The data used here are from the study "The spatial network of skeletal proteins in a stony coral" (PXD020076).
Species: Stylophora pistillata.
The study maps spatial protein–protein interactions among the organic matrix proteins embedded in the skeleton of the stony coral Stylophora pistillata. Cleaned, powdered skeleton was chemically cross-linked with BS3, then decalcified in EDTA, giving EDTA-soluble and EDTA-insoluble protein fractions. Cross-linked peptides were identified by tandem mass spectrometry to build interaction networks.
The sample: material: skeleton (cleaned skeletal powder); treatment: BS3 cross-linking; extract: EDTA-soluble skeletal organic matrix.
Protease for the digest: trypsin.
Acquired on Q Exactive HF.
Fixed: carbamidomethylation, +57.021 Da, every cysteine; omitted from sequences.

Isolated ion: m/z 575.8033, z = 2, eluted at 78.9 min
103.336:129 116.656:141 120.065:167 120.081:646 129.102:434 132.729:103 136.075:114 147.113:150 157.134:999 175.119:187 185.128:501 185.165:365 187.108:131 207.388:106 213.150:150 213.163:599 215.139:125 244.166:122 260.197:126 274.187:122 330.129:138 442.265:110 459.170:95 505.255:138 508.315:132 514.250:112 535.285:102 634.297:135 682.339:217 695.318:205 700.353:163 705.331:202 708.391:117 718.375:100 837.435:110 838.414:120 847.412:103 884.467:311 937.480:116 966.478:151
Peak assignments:
120.065,y1
508.315,y4
708.391,y6
837.435,y7
966.478,y8
185.128,b2
514.250,b5
884.467,b8
157.134,a2
330.129,int. EEA
442.265,int. AEKL
459.170,int. EEAE
120.081,F immonium
Best match: ALEEAEKLFT
Confidence in the match: near certain, 99%
Modified residues: none
Formula: C52H83N11O18
Calculated monoisotopic mass: 1149.5918 Da
Error: +0.3 ppm
Intensity explained: 43%
Backbone bonds with an ion: 7 of 9
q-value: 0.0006
Precursor neutral mass: 1149.592 Da
Specificity: one end was not made by the enzyme
Order not shown by the fragments: A1-L2, K7-L8